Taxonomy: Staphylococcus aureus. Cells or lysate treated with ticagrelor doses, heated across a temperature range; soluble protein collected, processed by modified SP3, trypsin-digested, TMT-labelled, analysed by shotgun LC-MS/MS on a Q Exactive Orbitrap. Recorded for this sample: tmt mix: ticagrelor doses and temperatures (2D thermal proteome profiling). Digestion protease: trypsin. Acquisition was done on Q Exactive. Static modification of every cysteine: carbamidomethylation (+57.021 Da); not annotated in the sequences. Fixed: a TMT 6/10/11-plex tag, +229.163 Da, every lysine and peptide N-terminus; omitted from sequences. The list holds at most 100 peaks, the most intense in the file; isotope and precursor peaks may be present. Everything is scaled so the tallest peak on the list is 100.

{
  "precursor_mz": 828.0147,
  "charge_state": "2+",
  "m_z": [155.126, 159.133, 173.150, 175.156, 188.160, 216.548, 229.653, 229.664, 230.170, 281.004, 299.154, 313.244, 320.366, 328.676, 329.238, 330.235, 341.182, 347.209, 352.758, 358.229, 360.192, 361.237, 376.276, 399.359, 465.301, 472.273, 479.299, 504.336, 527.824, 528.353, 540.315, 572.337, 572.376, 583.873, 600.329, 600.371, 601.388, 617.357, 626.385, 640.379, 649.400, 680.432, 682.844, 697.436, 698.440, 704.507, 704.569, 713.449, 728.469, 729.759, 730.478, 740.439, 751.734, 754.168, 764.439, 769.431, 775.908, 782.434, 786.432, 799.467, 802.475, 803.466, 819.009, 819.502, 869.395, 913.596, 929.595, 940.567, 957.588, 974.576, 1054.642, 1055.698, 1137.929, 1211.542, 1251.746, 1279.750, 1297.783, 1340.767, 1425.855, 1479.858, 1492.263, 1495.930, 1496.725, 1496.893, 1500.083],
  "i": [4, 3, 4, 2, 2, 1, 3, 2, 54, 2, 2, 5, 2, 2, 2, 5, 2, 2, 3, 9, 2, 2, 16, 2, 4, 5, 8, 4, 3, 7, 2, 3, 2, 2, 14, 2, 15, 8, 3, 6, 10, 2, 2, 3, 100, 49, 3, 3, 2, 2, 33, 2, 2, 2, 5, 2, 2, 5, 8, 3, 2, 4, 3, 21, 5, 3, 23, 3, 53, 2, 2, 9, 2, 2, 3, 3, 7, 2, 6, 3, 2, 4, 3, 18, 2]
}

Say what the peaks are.
376.276 y1 +K, 504.336 y2 +Q, 601.388 y3 +P, 698.440 y4 +P, 1055.698 y5 +K, 528.353 y5(2+), 649.400 y7(2+) +NQ, 358.229 b1 +Q, 472.273 b2 +N, 600.329 b3 +Q, 957.588 b4 +K, 479.299 b4(2+), 1054.642 b5 +P, 527.824 b5(2+), 1279.750 b7 +PQ, 640.379 b7(2+), 680.432 y4-H2O, 583.873 y6-NH3(2+), 940.567 b4-NH3, 330.235 a1, 572.337 a3, 929.595 a4, 819.009 prec-H2O(2+), 819.502 prec-NH3(2+), 600.371 int NQK, 230.170 tag ion

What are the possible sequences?
QNQKPPQK, probability 99%

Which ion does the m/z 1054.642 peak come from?
The signal at m/z 1054.642 corresponds to b5, namely the first 5 residues (QNQKP), charge 1+.

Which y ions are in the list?
y1, y2, y3, y4, y5 and y7.

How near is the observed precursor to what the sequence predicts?
The theoretical value, m/z 828.0140, yields a relative error of +0.8 ppm.

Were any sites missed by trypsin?
No site was missed.